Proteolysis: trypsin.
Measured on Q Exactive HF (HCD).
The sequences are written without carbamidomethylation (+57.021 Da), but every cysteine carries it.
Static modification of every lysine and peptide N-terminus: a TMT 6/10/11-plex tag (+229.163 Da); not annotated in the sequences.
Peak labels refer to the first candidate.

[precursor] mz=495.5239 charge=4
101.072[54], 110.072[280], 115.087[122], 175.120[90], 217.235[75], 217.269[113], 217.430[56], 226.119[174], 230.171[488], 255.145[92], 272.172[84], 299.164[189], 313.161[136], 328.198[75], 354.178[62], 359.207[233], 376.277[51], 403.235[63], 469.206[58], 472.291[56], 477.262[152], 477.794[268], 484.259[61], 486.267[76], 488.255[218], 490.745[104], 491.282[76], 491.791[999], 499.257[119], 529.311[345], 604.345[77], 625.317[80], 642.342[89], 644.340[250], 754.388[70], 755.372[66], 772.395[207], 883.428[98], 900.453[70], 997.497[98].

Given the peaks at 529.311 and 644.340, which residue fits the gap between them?
Observed 115.029, residue mass 115.027, matched to asparagine (N) with deamidation.

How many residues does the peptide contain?
13 residues.

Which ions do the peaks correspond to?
[(175.120, "y1"), (272.172, "y2"), (472.291, "y4"), (529.311, "y5"), (644.340, "y6"), (772.395, "y7"), (900.453, "y8"), (997.497, "y9"), (499.257, "y9 2+"), (359.207, "b1"), (488.255, "b2"), (625.317, "b3"), (313.161, "b3 2+"), (491.791, "b4 2+"), (328.198, "b4 3+"), (604.345, "b6 2+"), (403.235, "b6 3+"), (484.259, "b8 3+"), (754.388, "b9 2+"), (255.145, "y2-NH3"), (755.372, "y7-NH3"), (883.428, "y8-NH3"), (490.745, "y9-NH3 2+"), (226.119, "int. PQ"), (354.178, "int. PQQ"), (469.206, "int. PQQN[+0.9840]"), (101.072, "imm Q"), (110.072, "imm H"), (230.171, "whole tag")]

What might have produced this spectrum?
1. EEHKPQQN[+0.9840]GISPR (confidence 99%)

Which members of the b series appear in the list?
b1, b2, b3, b4, b6, b8 and b9.

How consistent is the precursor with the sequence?
The calculated value is m/z 495.5232, and the resulting error is +1.4 ppm.

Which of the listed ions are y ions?
y1, y2, y4, y5, y6, y7, y8 and y9.